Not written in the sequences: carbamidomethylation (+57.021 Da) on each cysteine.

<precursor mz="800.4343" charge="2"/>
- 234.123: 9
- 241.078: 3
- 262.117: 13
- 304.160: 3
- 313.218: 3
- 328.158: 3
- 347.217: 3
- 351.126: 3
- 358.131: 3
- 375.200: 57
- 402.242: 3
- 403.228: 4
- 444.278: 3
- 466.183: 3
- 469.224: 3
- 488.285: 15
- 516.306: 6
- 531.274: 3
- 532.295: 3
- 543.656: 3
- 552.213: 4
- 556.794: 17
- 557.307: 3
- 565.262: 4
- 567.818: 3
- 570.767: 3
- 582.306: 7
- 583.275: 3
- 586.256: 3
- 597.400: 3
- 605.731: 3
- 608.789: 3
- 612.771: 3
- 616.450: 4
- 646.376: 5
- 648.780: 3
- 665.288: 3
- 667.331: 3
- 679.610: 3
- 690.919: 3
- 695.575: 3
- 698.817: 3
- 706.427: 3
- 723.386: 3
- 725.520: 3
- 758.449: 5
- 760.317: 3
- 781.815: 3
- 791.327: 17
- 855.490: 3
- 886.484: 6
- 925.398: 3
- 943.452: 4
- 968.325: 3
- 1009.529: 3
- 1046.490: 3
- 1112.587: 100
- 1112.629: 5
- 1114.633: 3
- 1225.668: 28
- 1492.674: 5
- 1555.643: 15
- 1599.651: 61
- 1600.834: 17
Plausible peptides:
1. NFILPEEIIQEVR [0.90]
Modifications: none | Chemical formula: C73H118N18O22 | Calculated monoisotopic mass: 1598.8668 Da | Error: -8.0 ppm | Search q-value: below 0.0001 | From protein: MRG domain binding protein (MRGBP, E1BHM1) | Residues: 104-116 | Protein's organism: Bos taurus
Matched peaks:
- 234.123: 9 [a2]
- 241.078: 3 [?]
- 262.117: 13 [b2]
- 304.160: 3 [?]
- 313.218: 3 [?]
- 328.158: 3 [?]
- 347.217: 3 [?]
- 351.126: 3 [?]
- 358.131: 3 [?]
- 375.200: 57 [b3]
- 402.242: 3 [?]
- 403.228: 4 [y3]
- 444.278: 3 [?]
- 466.183: 3 [?]
- 469.224: 3 [internal LPEE]
- 488.285: 15 [b4]
- 516.306: 6 [?]
- 531.274: 3 [?]
- 532.295: 3 [?]
- 543.656: 3 [?]
- 552.213: 4 [?]
- 556.794: 17 [y9++]
- 557.307: 3 [?]
- 565.262: 4 [?]
- 567.818: 3 [?]
- 570.767: 3 [?]
- 582.306: 7 [internal PEEII]
- 583.275: 3 [?]
- 586.256: 3 [?]
- 597.400: 3 [?]
- 605.731: 3 [?]
- 608.789: 3 [?]
- 612.771: 3 [?]
- 616.450: 4 [?]
- 646.376: 5 [?]
- 648.780: 3 [?]
- 665.288: 3 [?]
- 667.331: 3 [?]
- 679.610: 3 [?]
- 690.919: 3 [?]
- 695.575: 3 [?]
- 698.817: 3 [?]
- 706.427: 3 [?]
- 723.386: 3 [?]
- 725.520: 3 [?]
- 758.449: 5 [?]
- 760.317: 3 [?]
- 781.815: 3 [?]
- 791.327: 17 [?]
- 855.490: 3 [?]
- 886.484: 6 [y7]
- 925.398: 3 [?]
- 943.452: 4 [?]
- 968.325: 3 [?]
- 1009.529: 3 [?]
- 1046.490: 3 [?]
- 1112.587: 100 [y9]
- 1112.629: 5 [?]
- 1114.633: 3 [?]
- 1225.668: 28 [y10]
- 1492.674: 5 [?]
- 1555.643: 15 [?]
- 1599.651: 61 [?]
- 1600.834: 17 [?]

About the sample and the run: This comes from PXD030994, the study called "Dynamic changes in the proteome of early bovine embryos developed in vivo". The analysed material came from Bos taurus. Conditions of this sample: strain: Holstein (donor dams); material: pooled embryos; setting: developed in vivo; time: blastocyst. Digestion: trypsin. The instrument was timsTOF Pro.